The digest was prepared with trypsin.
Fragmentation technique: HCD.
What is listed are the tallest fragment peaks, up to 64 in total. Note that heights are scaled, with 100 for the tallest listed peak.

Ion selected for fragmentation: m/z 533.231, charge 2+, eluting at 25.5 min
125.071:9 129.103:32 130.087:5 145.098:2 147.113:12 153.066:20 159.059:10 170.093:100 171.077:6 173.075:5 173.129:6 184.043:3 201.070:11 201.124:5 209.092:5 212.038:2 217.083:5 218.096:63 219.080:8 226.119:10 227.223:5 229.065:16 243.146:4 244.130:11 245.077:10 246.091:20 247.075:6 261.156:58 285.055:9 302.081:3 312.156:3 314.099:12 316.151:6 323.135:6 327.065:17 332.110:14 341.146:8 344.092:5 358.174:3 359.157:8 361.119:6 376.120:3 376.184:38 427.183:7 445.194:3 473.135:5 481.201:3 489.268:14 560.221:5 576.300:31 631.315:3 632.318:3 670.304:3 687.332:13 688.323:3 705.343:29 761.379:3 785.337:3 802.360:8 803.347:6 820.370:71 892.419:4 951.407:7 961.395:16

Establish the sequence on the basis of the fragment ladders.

The precursor has m/z 533.231 and charge 2+, which gives a neutral mass of 1064.447 Da.

In the y series, reading runs from the C-terminus and begins at water plus a proton (19.018):
y1 147.113: +128.095 = K
y2 261.156: +114.043 = N
y3 376.184: +115.028 = D
y4 489.268: +113.084 = L/I
y5 576.300: +87.032 = S
y6 705.343: +129.043 = E
y7 820.370: +115.027 = D
y8 951.407: +131.037 = M
MH+ exceeds the last y ion by 114.05, corresponding to N

b series | from N-terminus | start H+ (1.007):
b2 246.091: +245.084 = a gap that could be M + N
b3 361.119: +115.028 = D

The matched peptide reads NMDESIDNK and has a calculated mass of 1064.444 Da. Note that the steps do not separate L from I.

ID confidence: 99%
Peak identities:
y1-H2O: 129.103
y1-NH3: 130.087
y1: 147.113
internal SI-CO: 173.129
internal SI: 201.124
internal ES: 217.083
a2: 218.096
internal MD-CO: 219.080
b2-NH3: 229.065
y2-H2O: 243.146
y2-NH3: 244.130
internal DE: 245.077
b2: 246.091
internal MD: 247.075
y2: 261.156
internal DES-H2O: 314.099
internal SID: 316.151
internal DES: 332.110
b3-NH3: 344.092
y3-H2O: 358.174
y3-NH3: 359.157
b3: 361.119
internal MDE: 376.120
y3: 376.184
internal DESI: 445.194
b4-NH3: 473.135
y4: 489.268
y5: 576.300
y6-H2O: 687.332
y6-NH3: 688.323
y6: 705.343
y7-H2O: 802.360
y7-NH3: 803.347
y7: 820.370
y8: 951.407